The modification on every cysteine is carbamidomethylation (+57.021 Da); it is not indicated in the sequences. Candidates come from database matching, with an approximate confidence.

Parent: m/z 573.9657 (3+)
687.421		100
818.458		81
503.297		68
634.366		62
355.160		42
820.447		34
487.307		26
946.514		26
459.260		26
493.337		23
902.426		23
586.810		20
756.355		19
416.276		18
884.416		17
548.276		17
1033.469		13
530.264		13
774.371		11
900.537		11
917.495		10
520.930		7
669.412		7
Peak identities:
503.30: y4
687.42: y6
818.46: y7
946.51: y8
586.81: y10^2
548.28: b5
774.37: b7
902.43: b8
1033.47: b9
669.41: y6-H2O
530.26: b5-H2O
756.36: b7-H2O
884.42: b8-H2O
355.16: int(PEQ)
Leading candidate: LFEGTPEQMLASLQR, probability 0.90
Mods: none
Molecular formula: C75H122N20O24S
Precursor error: +5.3 ppm
Bond coverage: 5 of 14
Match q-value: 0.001
Order not shown by the fragments: L1-T5, P6-E7, L10-A11, S12-R15

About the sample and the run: The sample was sourced from Arabidopsis thaliana. Experimental condition: strain: Col-0; time: 2.5 weeks growth; medium: soil, 16 hour photoperiod. The proteins underwent trypsin digestion. For these measurements the instrument was Q Exactive.